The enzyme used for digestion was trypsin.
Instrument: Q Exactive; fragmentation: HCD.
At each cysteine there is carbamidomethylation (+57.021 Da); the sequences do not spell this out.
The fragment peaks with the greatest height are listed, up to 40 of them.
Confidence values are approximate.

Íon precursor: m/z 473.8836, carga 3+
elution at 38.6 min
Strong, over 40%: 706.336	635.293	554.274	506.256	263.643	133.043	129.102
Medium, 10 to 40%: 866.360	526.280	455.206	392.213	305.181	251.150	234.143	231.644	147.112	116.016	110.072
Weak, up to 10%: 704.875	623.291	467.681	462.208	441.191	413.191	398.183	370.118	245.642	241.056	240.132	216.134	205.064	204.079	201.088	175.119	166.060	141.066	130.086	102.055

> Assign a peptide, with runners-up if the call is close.
IHM[Oxidation]GVCAENSASK
Estimated probability: 0.99

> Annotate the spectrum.
102.055 → imm. E
110.072 → imm. H
129.102 → y1-H2O
130.086 → y1-NH3
133.043 → imm. C(cam)
147.112 → y1
201.088 → internal-AE
205.064 → internal-M[Oxidation]G
216.134 → y2-H2O
234.143 → y2
251.150 → b2
305.181 → y3
392.213 → y4
398.183 → b3
441.191 → internal-HM[Oxidation]GV
455.206 → b4
506.256 → y5
526.280 → a5
554.274 → b5
635.293 → y6
706.336 → y7
866.360 → y8

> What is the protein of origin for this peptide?
acetyl-CoA C-acetyltransferase (TRIADDRAFT_60963, B3S9M7, Trichoplax adhaerens), residues 179 to 191.

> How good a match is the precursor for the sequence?
The calculated value is m/z 473.8834, and the resulting error is +0.5 ppm.